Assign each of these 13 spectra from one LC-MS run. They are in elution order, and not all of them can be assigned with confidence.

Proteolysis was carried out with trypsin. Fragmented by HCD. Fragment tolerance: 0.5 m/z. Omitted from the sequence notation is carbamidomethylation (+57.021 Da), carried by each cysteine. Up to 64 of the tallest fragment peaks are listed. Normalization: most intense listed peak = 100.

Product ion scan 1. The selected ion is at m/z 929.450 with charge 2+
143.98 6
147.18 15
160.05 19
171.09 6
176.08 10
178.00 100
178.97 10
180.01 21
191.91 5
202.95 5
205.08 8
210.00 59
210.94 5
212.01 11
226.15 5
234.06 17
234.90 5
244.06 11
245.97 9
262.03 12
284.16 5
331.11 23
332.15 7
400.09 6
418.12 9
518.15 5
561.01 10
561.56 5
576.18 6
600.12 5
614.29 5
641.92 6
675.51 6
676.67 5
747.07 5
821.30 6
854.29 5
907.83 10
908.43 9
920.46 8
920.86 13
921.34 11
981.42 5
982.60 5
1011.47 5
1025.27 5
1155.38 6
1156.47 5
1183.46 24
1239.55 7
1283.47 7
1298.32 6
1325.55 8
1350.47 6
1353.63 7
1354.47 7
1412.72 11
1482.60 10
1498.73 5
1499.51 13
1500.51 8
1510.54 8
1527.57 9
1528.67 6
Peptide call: unknown
Precursor neutral mass: 1856.885 Da

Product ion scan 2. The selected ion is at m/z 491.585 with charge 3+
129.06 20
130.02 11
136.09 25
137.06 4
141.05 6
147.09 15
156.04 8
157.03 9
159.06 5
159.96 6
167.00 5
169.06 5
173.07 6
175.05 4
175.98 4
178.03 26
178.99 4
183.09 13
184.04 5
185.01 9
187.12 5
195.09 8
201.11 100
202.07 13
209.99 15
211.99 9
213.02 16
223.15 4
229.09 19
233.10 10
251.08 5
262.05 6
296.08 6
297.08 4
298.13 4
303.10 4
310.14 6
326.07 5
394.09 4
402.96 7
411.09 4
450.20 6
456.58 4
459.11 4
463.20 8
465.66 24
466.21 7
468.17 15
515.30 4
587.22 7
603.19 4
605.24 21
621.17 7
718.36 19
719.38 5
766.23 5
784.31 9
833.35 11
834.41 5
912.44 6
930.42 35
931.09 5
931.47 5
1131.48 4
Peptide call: DLISNPDIHGTYK (99%)
Bond coverage: 9 of 12
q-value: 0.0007
Precursor neutral mass: 1471.733 Da
Termini: one end was not made by the enzyme
Stretches of unproven order: D1-L2, S4-N5, G10-T11
Peak assignments:
129.06 20 y1-H2O
130.02 11 ?
136.09 25 imm. Y
137.06 4 ?
141.05 6 ?
147.09 15 y1
156.04 8 ?
157.03 9 ?
159.06 5 ?
159.96 6 ?
167.00 5 ?
169.06 5 ?
173.07 6 ?
175.05 4 ?
175.98 4 ?
178.03 26 ?
178.99 4 ?
183.09 13 ?
184.04 5 ?
185.01 9 ?
187.12 5 ?
195.09 8 ?
201.11 100 a2
202.07 13 ?
209.99 15 ?
211.99 9 ?
213.02 16 ?
223.15 4 ?
229.09 19 b2
233.10 10 ?
251.08 5 ?
262.05 6 ?
296.08 6 ?
297.08 4 ?
298.13 4 ?
303.10 4 y5++
310.14 6 y2
326.07 5 ?
394.09 4 ?
402.96 7 ?
411.09 4 ?
450.20 6 y4-H2O
456.58 4 ?
459.11 4 ?
463.20 8 ?
465.66 24 y8++
466.21 7 ?
468.17 15 y4
515.30 4 ?
587.22 7 y5-H2O
603.19 4 ?
605.24 21 y5
621.17 7 ?
718.36 19 y6
719.38 5 y6 iso1
766.23 5 ?
784.31 9 ?
833.35 11 y7
834.41 5 y7 iso1
912.44 6 y8-H2O
930.42 35 y8
931.09 5 ?
931.47 5 ?
1131.48 4 y10

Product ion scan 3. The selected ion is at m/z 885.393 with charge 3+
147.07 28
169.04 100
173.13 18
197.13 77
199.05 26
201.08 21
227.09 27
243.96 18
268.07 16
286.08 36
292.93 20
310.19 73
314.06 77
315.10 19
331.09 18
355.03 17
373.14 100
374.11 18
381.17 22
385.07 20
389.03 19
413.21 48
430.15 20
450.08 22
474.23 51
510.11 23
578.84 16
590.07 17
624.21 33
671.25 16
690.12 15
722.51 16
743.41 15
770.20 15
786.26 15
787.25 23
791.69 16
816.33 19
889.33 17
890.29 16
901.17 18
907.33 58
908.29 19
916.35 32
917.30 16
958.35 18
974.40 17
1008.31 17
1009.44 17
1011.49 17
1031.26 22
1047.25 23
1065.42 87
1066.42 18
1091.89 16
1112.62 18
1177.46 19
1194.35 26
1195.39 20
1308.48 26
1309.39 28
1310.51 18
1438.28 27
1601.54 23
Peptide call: CGLVPVLAENYEN[Deamidated]EGTGCTDTPEK (45%) / CGLVPVLAEN[Deamidated]YENEGTGCTDTPEK (40%)
Precursor neutral mass: 2653.157 Da
Peak assignments (best match):
147.07 28 y1
169.04 100 ?
173.13 18 ?
197.13 77 ?
199.05 26 ?
201.08 21 ?
227.09 27 ?
243.96 18 ?
268.07 16 ?
286.08 36 ?
292.93 20 ?
310.19 73 ?
314.06 77 ?
315.10 19 ?
331.09 18 b3
355.03 17 ?
373.14 100 y3
374.11 18 y3 iso1
381.17 22 ?
385.07 20 ?
389.03 19 ?
413.21 48 ?
430.15 20 b4
450.08 22 ?
474.23 51 y4
510.11 23 ?
578.84 16 ?
590.07 17 ?
624.21 33 ?
671.25 16 ?
690.12 15 y6
722.51 16 ?
743.41 15 ?
770.20 15 ?
786.26 15 b14-H2O++
787.25 23 ?
791.69 16 ?
816.33 19 ?
889.33 17 y8-H2O
890.29 16 ?
901.17 18 ?
907.33 58 y8
908.29 19 y8 iso1
916.35 32 ?
917.30 16 ?
958.35 18 y17++
974.40 17 ?
1008.31 17 y9
1009.44 17 ?
1011.49 17 ?
1031.26 22 ?
1047.25 23 ?
1065.42 87 y10
1066.42 18 y10 iso1
1091.89 16 ?
1112.62 18 ?
1177.46 19 y11-NH3
1194.35 26 y11
1195.39 20 y11 iso1
1308.48 26 ?
1309.39 28 y12
1310.51 18 y12 iso1
1438.28 27 ?
1601.54 23 y14

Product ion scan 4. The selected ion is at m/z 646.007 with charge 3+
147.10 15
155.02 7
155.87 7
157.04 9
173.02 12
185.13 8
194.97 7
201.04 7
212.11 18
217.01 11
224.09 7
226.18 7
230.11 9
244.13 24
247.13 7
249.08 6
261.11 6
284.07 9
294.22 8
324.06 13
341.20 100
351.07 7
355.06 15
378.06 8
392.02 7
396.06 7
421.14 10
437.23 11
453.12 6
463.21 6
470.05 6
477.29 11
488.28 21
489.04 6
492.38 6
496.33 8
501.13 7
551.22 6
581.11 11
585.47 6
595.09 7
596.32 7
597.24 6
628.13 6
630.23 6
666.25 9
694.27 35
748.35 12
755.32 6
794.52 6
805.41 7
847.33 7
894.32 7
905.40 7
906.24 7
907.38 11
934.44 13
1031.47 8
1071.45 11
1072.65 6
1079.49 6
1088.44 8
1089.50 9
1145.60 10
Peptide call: CPPPELPGGPSVFIFPPK (99%)
Bond coverage: 13 of 17
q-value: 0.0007
Precursor neutral mass: 1934.999 Da
Stretches of unproven order: C1-P3, P4-E5, F13-I14
Peak assignments:
147.10 15 y1
155.02 7 ?
155.87 7 ?
157.04 9 ?
173.02 12 ?
185.13 8 ?
194.97 7 ?
201.04 7 ?
212.11 18 ?
217.01 11 ?
224.09 7 ?
226.18 7 y2-H2O
230.11 9 a2
244.13 24 y2
247.13 7 ?
249.08 6 ?
261.11 6 ?
284.07 9 ?
294.22 8 ?
324.06 13 y3-NH3
341.20 100 y3
351.07 7 ?
355.06 15 b3
378.06 8 ?
392.02 7 ?
396.06 7 ?
421.14 10 ?
437.23 11 ?
453.12 6 ?
463.21 6 ?
470.05 6 ?
477.29 11 ?
488.28 21 y4
489.04 6 ?
492.38 6 ?
496.33 8 ?
501.13 7 ?
551.22 6 ?
581.11 11 b5
585.47 6 ?
595.09 7 ?
596.32 7 ?
597.24 6 ?
628.13 6 ?
630.23 6 ?
666.25 9 a6
694.27 35 b6
748.35 12 y6
755.32 6 ?
794.52 6 ?
805.41 7 ?
847.33 7 ?
894.32 7 ?
905.40 7 b9
906.24 7 ?
907.38 11 ?
934.44 13 y8
1031.47 8 y9
1071.45 11 b11-H2O or y10-NH3
1072.65 6 ?
1079.49 6 ?
1088.44 8 y10
1089.50 9 b11
1145.60 10 y11

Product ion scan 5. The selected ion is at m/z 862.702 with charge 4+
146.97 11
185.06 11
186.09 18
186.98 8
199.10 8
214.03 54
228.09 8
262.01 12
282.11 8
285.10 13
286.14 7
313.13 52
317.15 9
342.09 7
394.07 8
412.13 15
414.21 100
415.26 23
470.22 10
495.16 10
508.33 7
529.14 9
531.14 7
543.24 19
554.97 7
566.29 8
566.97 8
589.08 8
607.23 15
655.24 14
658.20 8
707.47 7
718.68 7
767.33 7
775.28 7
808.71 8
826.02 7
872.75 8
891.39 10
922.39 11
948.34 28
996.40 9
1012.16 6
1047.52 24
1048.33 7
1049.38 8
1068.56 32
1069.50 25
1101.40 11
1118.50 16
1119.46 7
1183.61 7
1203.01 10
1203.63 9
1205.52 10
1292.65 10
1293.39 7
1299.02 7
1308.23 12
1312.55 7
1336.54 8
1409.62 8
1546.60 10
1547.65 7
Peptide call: [Carbamyl]-GIVVTAYSPLGSPDRPWAKPEDPSILEDPGIK (40%) / other (60%)
Precursor neutral mass: 3446.779 Da
Peak assignments:
146.97 11 y1
185.06 11 ?
186.09 18 a2
186.98 8 ?
199.10 8 ?
214.03 54 b2
228.09 8 ?
262.01 12 ?
282.11 8 ?
285.10 13 a3
286.14 7 ?
313.13 52 b3
317.15 9 y3
342.09 7 ?
394.07 8 b4-H2O
412.13 15 b4
414.21 100 y4
415.26 23 y4 iso1
470.22 10 ?
495.16 10 b5-H2O
508.33 7 ?
529.14 9 y5
531.14 7 ?
543.24 19 ?
554.97 7 ?
566.29 8 b6-H2O
566.97 8 ?
589.08 8 ?
607.23 15 ?
655.24 14 ?
658.20 8 y6
707.47 7 ?
718.68 7 ?
767.33 7 ?
775.28 7 ?
808.71 8 ?
826.02 7 ?
872.75 8 ?
891.39 10 ?
922.39 11 ?
948.34 28 ?
996.40 9 ?
1012.16 6 ?
1047.52 24 ?
1048.33 7 ?
1049.38 8 ?
1068.56 32 y10
1069.50 25 y10 iso1
1101.40 11 b11 or b31+++
1118.50 16 ?
1119.46 7 ?
1183.61 7 y11
1203.01 10 y22++
1203.63 9 ?
1205.52 10 ?
1292.65 10 ?
1293.39 7 ?
1299.02 7 ?
1308.23 12 ?
1312.55 7 y12
1336.54 8 ?
1409.62 8 y13
1546.60 10 ?
1547.65 7 ?

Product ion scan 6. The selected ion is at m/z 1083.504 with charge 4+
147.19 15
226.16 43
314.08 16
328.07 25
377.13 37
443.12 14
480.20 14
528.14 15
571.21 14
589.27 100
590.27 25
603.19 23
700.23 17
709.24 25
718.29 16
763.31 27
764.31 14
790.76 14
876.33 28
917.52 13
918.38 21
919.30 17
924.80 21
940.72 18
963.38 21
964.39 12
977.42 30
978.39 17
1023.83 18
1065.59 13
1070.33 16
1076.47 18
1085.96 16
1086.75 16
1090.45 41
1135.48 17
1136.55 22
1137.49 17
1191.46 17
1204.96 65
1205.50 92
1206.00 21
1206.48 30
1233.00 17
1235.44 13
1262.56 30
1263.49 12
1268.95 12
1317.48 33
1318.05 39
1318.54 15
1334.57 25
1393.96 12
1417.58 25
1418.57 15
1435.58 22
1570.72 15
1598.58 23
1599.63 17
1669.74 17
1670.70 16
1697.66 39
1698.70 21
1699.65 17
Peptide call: RPCFSDLTLDETYVPKPFD[Dehydrated]GESFTFHADICTLPDTEK (50%) / RPCFSDLTLDETYVPKPFDGES[Dehydrated]FTFHADICTLPDTEK (15%) / RPCFSDLTLDETYVPKPFDGE[Dehydrated]SFTFHADICTLPDTEK (10%) / RPCFSDLTLDETYVPKPFDGESFT[Dehydrated]FHADICTLPDTEK (10%) / other (15%)
Precursor neutral mass: 4329.987 Da
Peak assignments (best match):
147.19 15 y1
226.16 43 a2
314.08 16 ?
328.07 25 ?
377.13 37 y3
443.12 14 ?
480.20 14 ?
528.14 15 ?
571.21 14 y5-H2O
589.27 100 y5
590.27 25 y5 iso1
603.19 23 b10++
700.23 17 y12++
709.24 25 ?
718.29 16 b12++
763.31 27 b6
764.31 14 b6 iso1
790.76 14 ?
876.33 28 b7
917.52 13 ?
918.38 21 ?
919.30 17 ?
924.80 21 ?
940.72 18 ?
963.38 21 y8
964.39 12 y8 iso1
977.42 30 b8
978.39 17 b8 iso1
1023.83 18 b26+++
1065.59 13 ?
1070.33 16 ?
1076.47 18 y9
1085.96 16 b28+++
1086.75 16 ?
1090.45 41 b9
1135.48 17 ?
1136.55 22 ?
1137.49 17 ?
1191.46 17 y10
1204.96 65 y21++
1205.50 92 b10
1206.00 21 ?
1206.48 30 ?
1233.00 17 ?
1235.44 13 ?
1262.56 30 y11
1263.49 12 y11 iso1
1268.95 12 y22++ or b22++
1317.48 33 ?
1318.05 39 y23++
1318.54 15 ?
1334.57 25 b11
1393.96 12 ?
1417.58 25 b12-H2O
1418.57 15 ?
1435.58 22 b12
1570.72 15 b27++
1598.58 23 b13
1599.63 17 b13 iso1
1669.74 17 a14
1670.70 16 ?
1697.66 39 b14
1698.70 21 b14 iso1
1699.65 17 ?

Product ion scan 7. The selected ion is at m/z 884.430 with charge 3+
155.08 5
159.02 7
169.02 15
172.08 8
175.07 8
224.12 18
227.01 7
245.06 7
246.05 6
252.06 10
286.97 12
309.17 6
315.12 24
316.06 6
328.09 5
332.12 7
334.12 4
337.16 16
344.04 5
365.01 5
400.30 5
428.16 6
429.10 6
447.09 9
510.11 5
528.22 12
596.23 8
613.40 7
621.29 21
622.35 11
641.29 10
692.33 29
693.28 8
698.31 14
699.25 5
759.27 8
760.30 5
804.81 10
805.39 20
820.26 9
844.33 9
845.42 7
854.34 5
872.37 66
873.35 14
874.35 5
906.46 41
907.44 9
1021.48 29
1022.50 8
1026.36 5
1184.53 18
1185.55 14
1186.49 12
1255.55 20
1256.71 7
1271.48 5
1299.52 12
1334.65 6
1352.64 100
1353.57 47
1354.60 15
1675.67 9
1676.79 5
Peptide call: unidentified
Precursor neutral mass: 2650.268 Da

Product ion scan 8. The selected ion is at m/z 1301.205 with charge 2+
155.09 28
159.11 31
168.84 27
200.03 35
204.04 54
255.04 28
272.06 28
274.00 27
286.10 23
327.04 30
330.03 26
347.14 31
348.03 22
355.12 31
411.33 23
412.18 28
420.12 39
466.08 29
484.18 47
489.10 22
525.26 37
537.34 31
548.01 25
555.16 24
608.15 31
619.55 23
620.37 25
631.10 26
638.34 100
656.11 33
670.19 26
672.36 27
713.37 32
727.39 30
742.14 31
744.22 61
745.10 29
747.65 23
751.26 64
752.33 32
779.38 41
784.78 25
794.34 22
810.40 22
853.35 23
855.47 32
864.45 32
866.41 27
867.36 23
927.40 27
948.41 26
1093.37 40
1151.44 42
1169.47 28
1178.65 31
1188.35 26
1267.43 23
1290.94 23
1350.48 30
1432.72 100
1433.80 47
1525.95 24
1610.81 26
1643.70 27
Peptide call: PGVTEATITGLEPGTEYTIQVIALK (90%)
Bond coverage: 8 of 24
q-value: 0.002
Precursor neutral mass: 2600.395 Da
Stretches of unproven order: P1-G2, V3-T4, I8-T9, L11-E12, P13-K25
Peak assignments:
155.09 28 b2
159.11 31 ?
168.84 27 ?
200.03 35 ?
204.04 54 ?
255.04 28 ?
272.06 28 ?
274.00 27 ?
286.10 23 ?
327.04 30 a4
330.03 26 ?
347.14 31 ?
348.03 22 ?
355.12 31 b4
411.33 23 ?
412.18 28 ?
420.12 39 ?
466.08 29 b5-H2O
484.18 47 b5
489.10 22 ?
525.26 37 y5-H2O
537.34 31 b6-H2O
548.01 25 ?
555.16 24 b6
608.15 31 ?
619.55 23 ?
620.37 25 ?
631.10 26 ?
638.34 100 b7-H2O
656.11 33 b7
670.19 26 ?
672.36 27 ?
713.37 32 ?
727.39 30 ?
742.14 31 ?
744.22 61 ?
745.10 29 ?
747.65 23 ?
751.26 64 b8-H2O
752.33 32 b8-H2O iso1
779.38 41 ?
784.78 25 ?
794.34 22 ?
810.40 22 ?
853.35 23 ?
855.47 32 ?
864.45 32 ?
866.41 27 y16++
867.36 23 ?
927.40 27 b10
948.41 26 ?
1093.37 40 ?
1151.44 42 b12-H2O
1169.47 28 b12
1178.65 31 ?
1188.35 26 ?
1267.43 23 ?
1290.94 23 ?
1350.48 30 ?
1432.72 100 y13
1433.80 47 y13 iso1
1525.95 24 ?
1610.81 26 ?
1643.70 27 ?

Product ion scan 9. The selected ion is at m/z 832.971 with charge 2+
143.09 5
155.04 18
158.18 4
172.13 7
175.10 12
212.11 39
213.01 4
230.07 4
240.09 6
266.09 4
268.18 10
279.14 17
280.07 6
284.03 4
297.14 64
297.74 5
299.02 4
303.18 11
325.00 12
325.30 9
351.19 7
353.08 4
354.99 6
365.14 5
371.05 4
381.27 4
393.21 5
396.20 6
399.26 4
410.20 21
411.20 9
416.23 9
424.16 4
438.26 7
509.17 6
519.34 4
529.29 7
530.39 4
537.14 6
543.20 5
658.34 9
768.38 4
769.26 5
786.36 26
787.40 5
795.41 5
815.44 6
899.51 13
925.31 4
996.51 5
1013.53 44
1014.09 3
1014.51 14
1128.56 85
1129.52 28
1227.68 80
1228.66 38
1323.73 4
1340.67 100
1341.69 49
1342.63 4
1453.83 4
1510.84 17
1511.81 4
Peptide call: GPGILVDNIQELIGAR (99%)
Bond coverage: 13 of 15
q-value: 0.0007
Precursor neutral mass: 1663.927 Da
Stretches of unproven order: G1-P2, G14-A15
Peak assignments:
143.09 5 ?
155.04 18 b2
158.18 4 ?
172.13 7 ?
175.10 12 y1
212.11 39 b3
213.01 4 ?
230.07 4 ?
240.09 6 ?
266.09 4 ?
268.18 10 ?
279.14 17 ?
280.07 6 ?
284.03 4 ?
297.14 64 a4
297.74 5 ?
299.02 4 ?
303.18 11 y3
325.00 12 b4
325.30 9 ?
351.19 7 ?
353.08 4 ?
354.99 6 ?
365.14 5 ?
371.05 4 ?
381.27 4 ?
393.21 5 ?
396.20 6 ?
399.26 4 y4-NH3
410.20 21 a5
411.20 9 ?
416.23 9 y4
424.16 4 ?
438.26 7 b5
509.17 6 ?
519.34 4 b6-H2O
529.29 7 y5
530.39 4 ?
537.14 6 ?
543.20 5 ?
658.34 9 y6
768.38 4 y7-H2O
769.26 5 ?
786.36 26 y7
787.40 5 y7 iso1
795.41 5 y15-H2O++
815.44 6 ?
899.51 13 y8
925.31 4 ?
996.51 5 y9-NH3
1013.53 44 y9
1014.09 3 ?
1014.51 14 ?
1128.56 85 y10
1129.52 28 y10 iso1
1227.68 80 y11
1228.66 38 y11 iso1
1323.73 4 y12-NH3
1340.67 100 y12
1341.69 49 y12 iso1
1342.63 4 ?
1453.83 4 y13
1510.84 17 y14
1511.81 4 y14 iso1

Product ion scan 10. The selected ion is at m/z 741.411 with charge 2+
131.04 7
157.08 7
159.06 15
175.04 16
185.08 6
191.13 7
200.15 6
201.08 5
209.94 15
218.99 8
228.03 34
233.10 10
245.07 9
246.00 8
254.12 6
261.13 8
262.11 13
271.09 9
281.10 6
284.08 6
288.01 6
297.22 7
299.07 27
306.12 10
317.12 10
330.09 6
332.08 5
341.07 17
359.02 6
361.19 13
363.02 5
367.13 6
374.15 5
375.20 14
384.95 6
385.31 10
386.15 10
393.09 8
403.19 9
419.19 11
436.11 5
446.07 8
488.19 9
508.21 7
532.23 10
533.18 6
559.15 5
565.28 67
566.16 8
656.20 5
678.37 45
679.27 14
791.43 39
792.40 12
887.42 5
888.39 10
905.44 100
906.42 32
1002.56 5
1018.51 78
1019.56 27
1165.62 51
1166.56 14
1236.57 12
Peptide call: ASSAFLNLIGFVSR (99%)
Bond coverage: 12 of 13
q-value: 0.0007
Precursor neutral mass: 1480.807 Da
Termini: one end was not made by the enzyme
Stretches of unproven order: A1-S2
Peak assignments:
131.04 7 a2
157.08 7 y1-H2O
159.06 15 b2
175.04 16 y1
185.08 6 ?
191.13 7 ?
200.15 6 ?
201.08 5 ?
209.94 15 ?
218.99 8 ?
228.03 34 b3-H2O
233.10 10 ?
245.07 9 y2-NH3
246.00 8 ?
254.12 6 ?
261.13 8 ?
262.11 13 y2
271.09 9 ?
281.10 6 ?
284.08 6 ?
288.01 6 ?
297.22 7 ?
299.07 27 b4-H2O
306.12 10 ?
317.12 10 b4
330.09 6 ?
332.08 5 ?
341.07 17 ?
359.02 6 ?
361.19 13 y3
363.02 5 ?
367.13 6 ?
374.15 5 ?
375.20 14 ?
384.95 6 ?
385.31 10 ?
386.15 10 ?
393.09 8 ?
403.19 9 ?
419.19 11 ?
436.11 5 a5
446.07 8 b5-H2O
488.19 9 ?
508.21 7 y4
532.23 10 ?
533.18 6 ?
559.15 5 b6-H2O
565.28 67 y5
566.16 8 y5 iso1
656.20 5 ?
678.37 45 y6
679.27 14 y6 iso1
791.43 39 y7
792.40 12 y7 iso1
887.42 5 y8-H2O
888.39 10 y8-NH3
905.44 100 y8
906.42 32 y8 iso1
1002.56 5 ?
1018.51 78 y9
1019.56 27 y9 iso1
1165.62 51 y10
1166.56 14 y10 iso1
1236.57 12 y11

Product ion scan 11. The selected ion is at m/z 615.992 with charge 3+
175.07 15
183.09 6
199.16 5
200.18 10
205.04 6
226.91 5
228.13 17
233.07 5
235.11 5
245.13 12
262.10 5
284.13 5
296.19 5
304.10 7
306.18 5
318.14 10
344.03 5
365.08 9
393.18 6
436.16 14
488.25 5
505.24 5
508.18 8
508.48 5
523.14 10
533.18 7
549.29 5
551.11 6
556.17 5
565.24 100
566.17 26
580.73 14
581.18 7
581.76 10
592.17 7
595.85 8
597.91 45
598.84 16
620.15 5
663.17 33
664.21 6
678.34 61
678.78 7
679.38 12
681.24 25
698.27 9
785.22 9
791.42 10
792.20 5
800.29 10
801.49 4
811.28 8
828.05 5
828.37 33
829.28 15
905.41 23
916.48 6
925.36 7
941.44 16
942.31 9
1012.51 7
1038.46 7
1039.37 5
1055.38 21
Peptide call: [Carbamyl]-SPHASSAFLNLIGFVSR (90%)
Bond coverage: 13 of 16
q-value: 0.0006
Precursor neutral mass: 1844.954 Da
Stretches of unproven order: S1-P2, S6-A7, F14-V15
Peak assignments:
175.07 15 y1
183.09 6 b3++
199.16 5 ?
200.18 10 ?
205.04 6 ?
226.91 5 ?
228.13 17 b2
233.07 5 ?
235.11 5 ?
245.13 12 y2-NH3
262.10 5 y2
284.13 5 ?
296.19 5 ?
304.10 7 ?
306.18 5 ?
318.14 10 ?
344.03 5 ?
365.08 9 b3
393.18 6 ?
436.16 14 b4
488.25 5 ?
505.24 5 b5-H2O
508.18 8 y4
508.48 5 ?
523.14 10 b5
533.18 7 ?
549.29 5 ?
551.11 6 ?
556.17 5 ?
565.24 100 y5
566.17 26 y5 iso1
580.73 14 ?
581.18 7 ?
581.76 10 ?
592.17 7 b6-H2O
595.85 8 ?
597.91 45 ?
598.84 16 ?
620.15 5 ?
663.17 33 b7-H2O
664.21 6 b7-H2O iso1
678.34 61 y6
678.78 7 ?
679.38 12 ?
681.24 25 b7
698.27 9 ?
785.22 9 ?
791.42 10 y7
792.20 5 ?
800.29 10 ?
801.49 4 ?
811.28 8 ?
828.05 5 ?
828.37 33 b8
829.28 15 b8 iso1
905.41 23 y8
916.48 6 ?
925.36 7 ?
941.44 16 b9
942.31 9 b9 iso1
1012.51 7 ?
1038.46 7 b10-NH3
1039.37 5 b10-NH3 iso1
1055.38 21 b10

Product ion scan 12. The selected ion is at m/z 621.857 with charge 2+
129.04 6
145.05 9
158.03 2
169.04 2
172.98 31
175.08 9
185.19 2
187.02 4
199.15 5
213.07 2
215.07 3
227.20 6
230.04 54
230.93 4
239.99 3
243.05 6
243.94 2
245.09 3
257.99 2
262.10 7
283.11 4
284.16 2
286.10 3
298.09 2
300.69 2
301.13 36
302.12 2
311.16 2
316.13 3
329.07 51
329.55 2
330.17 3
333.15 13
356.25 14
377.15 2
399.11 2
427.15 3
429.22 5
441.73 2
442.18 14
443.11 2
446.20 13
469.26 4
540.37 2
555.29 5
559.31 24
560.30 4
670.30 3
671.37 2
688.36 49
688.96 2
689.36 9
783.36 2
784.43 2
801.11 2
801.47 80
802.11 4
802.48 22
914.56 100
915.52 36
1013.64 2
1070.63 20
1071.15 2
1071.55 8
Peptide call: [Carbamyl]-EGVIIEILASR (90%)
Bond coverage: 10 of 10
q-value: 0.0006
Precursor neutral mass: 1241.699 Da
Stretches of unproven order: none
Peak assignments:
129.04 6 ?
145.05 9 a1
158.03 2 y1-NH3
169.04 2 ?
172.98 31 b1
175.08 9 y1
185.19 2 ?
187.02 4 ?
199.15 5 ?
213.07 2 ?
215.07 3 ?
227.20 6 ?
230.04 54 b2
230.93 4 ?
239.99 3 ?
243.05 6 ?
243.94 2 ?
245.09 3 y2-NH3
257.99 2 ?
262.10 7 y2
283.11 4 ?
284.16 2 ?
286.10 3 ?
298.09 2 ?
300.69 2 ?
301.13 36 a3
302.12 2 ?
311.16 2 b3-H2O
316.13 3 y3-NH3
329.07 51 b3
329.55 2 ?
330.17 3 ?
333.15 13 y3
356.25 14 ?
377.15 2 ?
399.11 2 ?
427.15 3 ?
429.22 5 y4-NH3
441.73 2 ?
442.18 14 b4
443.11 2 b4 iso1
446.20 13 y4
469.26 4 ?
540.37 2 ?
555.29 5 b5
559.31 24 y5
560.30 4 y5 iso1
670.30 3 y6-H2O
671.37 2 ?
688.36 49 y6
688.96 2 ?
689.36 9 ?
783.36 2 y7-H2O
784.43 2 ?
801.11 2 ?
801.47 80 y7
802.11 4 ?
802.48 22 ?
914.56 100 y8
915.52 36 y8 iso1
1013.64 2 y9
1070.63 20 y10
1071.15 2 ?
1071.55 8 ?

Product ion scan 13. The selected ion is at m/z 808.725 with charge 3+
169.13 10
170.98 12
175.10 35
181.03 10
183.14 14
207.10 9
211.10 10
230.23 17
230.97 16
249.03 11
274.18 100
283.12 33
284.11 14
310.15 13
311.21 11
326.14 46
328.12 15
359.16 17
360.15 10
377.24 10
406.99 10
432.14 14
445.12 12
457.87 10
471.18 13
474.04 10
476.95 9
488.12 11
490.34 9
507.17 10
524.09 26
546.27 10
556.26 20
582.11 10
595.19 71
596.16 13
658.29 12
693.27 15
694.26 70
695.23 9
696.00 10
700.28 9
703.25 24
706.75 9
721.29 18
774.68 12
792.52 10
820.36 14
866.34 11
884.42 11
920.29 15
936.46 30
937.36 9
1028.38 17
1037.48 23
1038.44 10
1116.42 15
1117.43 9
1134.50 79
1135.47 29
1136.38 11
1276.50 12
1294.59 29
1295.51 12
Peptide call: FYPLDFTFVCPTEIVAFSDR (99%)
Bond coverage: 10 of 19
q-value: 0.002
Precursor neutral mass: 2423.153 Da
Termini: one end was not made by the enzyme
Stretches of unproven order: F1-T7, F8-V9, E13-I14, S18-D19
Peak assignments:
169.13 10 ?
170.98 12 ?
175.10 35 y1
181.03 10 ?
183.14 14 ?
207.10 9 ?
211.10 10 ?
230.23 17 ?
230.97 16 ?
249.03 11 ?
274.18 100 ?
283.12 33 a2
284.11 14 ?
310.15 13 ?
311.21 11 ?
326.14 46 ?
328.12 15 ?
359.16 17 ?
360.15 10 ?
377.24 10 y3
406.99 10 ?
432.14 14 ?
445.12 12 ?
457.87 10 ?
471.18 13 ?
474.04 10 ?
476.95 9 ?
488.12 11 ?
490.34 9 ?
507.17 10 y4-NH3
524.09 26 y4
546.27 10 ?
556.26 20 ?
582.11 10 ?
595.19 71 y5
596.16 13 y5 iso1
658.29 12 ?
693.27 15 ?
694.26 70 y6
695.23 9 y6 iso1
696.00 10 ?
700.28 9 ?
703.25 24 ?
706.75 9 ?
721.29 18 ?
774.68 12 ?
792.52 10 ?
820.36 14 ?
866.34 11 b7-H2O or b14++
884.42 11 b7
920.29 15 ?
936.46 30 y8
937.36 9 y8 iso1
1028.38 17 ?
1037.48 23 y9
1038.44 10 y9 iso1
1116.42 15 b19-H2O++ or y10-H2O
1117.43 9 ?
1134.50 79 y10
1135.47 29 y10 iso1
1136.38 11 ?
1276.50 12 y11-H2O
1294.59 29 y11
1295.51 12 y11 iso1